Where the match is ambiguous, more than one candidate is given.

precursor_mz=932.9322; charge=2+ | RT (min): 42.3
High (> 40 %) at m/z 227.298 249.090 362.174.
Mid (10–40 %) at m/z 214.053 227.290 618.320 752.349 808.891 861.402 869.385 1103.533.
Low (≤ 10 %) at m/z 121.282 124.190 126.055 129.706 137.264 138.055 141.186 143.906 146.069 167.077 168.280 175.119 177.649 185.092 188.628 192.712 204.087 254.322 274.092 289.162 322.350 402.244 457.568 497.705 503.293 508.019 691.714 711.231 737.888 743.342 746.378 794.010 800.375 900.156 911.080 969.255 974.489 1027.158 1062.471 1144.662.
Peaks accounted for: 175.119 y1 | 185.092 b2-64 | 249.090 b2 | 289.162 y2 | 362.174 b3 | 402.244 y3 | 503.293 y4 | 618.320 y5 | 743.342 y13-18^2+ | 746.378 y6 | 752.349 y13^2+ | 800.375 y14-17^2+ | 808.891 y14^2+ | 861.402 y7 | 974.489 y8 | 1103.533 y9
Putative peptide: TM[Oxidation]LPDSTEIDQDTINR
Estimated probability: 99%
Other candidates: none found
Cleavages seen: 11 of 15 | Source protein: Collagen alpha-2(VI) chain (COL6A2, P12110) | Order not fixed by the main ion series: T1-M2, P4-T7

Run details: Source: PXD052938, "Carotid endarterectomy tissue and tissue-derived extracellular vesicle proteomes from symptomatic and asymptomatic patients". Sampled organism(s): Homo sapiens. Protease: trypsin. The fragmentation method was HCD, and the measurements were made on Orbitrap Exploris 480.